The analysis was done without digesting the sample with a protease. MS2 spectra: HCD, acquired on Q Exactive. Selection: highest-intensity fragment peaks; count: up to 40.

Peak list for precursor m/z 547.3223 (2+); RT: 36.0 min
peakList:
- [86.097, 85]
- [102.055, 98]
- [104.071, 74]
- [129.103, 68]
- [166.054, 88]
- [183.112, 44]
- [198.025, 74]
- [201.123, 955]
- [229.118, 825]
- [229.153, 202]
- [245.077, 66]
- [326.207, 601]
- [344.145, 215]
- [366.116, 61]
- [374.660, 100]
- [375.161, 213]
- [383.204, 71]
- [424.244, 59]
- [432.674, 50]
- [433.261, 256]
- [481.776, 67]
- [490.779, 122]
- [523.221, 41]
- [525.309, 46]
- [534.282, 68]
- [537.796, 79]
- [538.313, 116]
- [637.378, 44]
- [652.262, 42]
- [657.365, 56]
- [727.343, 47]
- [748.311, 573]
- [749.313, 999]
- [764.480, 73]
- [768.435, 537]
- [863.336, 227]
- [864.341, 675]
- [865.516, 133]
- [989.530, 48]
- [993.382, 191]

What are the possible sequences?
VETPRGKPPL - 99%

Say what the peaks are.
Imm-L/I 86.097, Imm-E 102.055, a2 201.123, b2 229.118, y2 229.153, y3 326.207, b8-H2O²⁺ 424.244, y8²⁺ 433.261, b9²⁺ 481.776, parent-H2O²⁺ 538.313, y7 764.480, b7 768.435, y8 865.516

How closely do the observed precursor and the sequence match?
Theoretical m/z 547.3218; mass error +0.8 ppm.

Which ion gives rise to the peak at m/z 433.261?
The annotation at m/z 433.261 is y8²⁺, which stands for the last 8 residues (TPRGKPPL), charge 2+.

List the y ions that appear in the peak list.
y2, y3, y7 and y8.

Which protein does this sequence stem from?
Heme oxygenase 1 (HMOX1, P09601), residues 250 to 259.